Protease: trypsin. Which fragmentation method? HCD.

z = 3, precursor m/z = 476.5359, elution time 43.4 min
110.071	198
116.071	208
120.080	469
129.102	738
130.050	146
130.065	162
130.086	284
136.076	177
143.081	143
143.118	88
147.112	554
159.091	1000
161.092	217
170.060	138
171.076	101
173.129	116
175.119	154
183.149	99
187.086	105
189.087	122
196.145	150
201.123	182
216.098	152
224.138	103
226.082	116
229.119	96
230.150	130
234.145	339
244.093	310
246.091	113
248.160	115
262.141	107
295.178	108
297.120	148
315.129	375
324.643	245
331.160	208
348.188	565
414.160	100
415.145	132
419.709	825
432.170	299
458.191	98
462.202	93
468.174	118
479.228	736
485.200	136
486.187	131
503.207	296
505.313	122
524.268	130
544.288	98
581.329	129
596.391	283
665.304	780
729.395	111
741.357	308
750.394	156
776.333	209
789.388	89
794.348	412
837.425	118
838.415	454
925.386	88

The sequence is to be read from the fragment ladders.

The precursor at m/z 476.5359 with charge 3+ has a neutral mass of 1426.586 Da.

y series from the C-terminal end, starting value H2O + H+ (19.018):
y1 147.112: +128.094 = K
y2 234.145: +87.033 = S
y3 348.188: +114.043 = N
y4 479.228: +131.040 = M
y5 665.304: +186.076 = W
y6 794.348: +129.044 = E
y7 925.386: +131.038 = M
Remaining mass between the last y ion and MH+: 502.21 = an open gap

b ions in order from the N-terminus, measured from a proton (1.007):
b2 189.087: +188.080 = possibly G + M, or S + T (order not shown)
b4 432.170: +243.083 = possibly D + Q, or E + N, or G + W (order not shown)
b5 503.207: +71.037 = A

Result: {188.080}{243.083}AMEWMNSK, incomplete where a mass is shown.

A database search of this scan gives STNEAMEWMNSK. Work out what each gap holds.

188.080 Da is ST, whose residues add up to 188.080.
243.083 Da is NE, whose residues add up to 243.086.
Its calculated mass is 1426.586 Da, and the precursor gives 1426.586.

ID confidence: almost certain
Marked peaks:
  147.112 y1
  234.145 y2
  348.188 y3
  479.228 y4
  665.304 y5
  794.348 y6
  925.386 y7
  189.087 b2
  432.170 b4
  503.207 b5
  129.102 y1-H2O
  130.086 y1-NH3
  331.160 y3-NH3
  462.202 y4-NH3
  324.643 y5-NH3²⁺
  776.333 y6-H2O
  171.076 b2-H2O
  414.160 b4-H2O
  415.145 b4-NH3
  485.200 b5-H2O
  486.187 b5-NH3
  161.092 a2
  216.098 TN internal
  226.082 NE-H2O internal
  244.093 NE internal
  246.091 MN internal
  297.120 NEA-H2O internal
  315.129 NEA internal
  159.091 Imm-W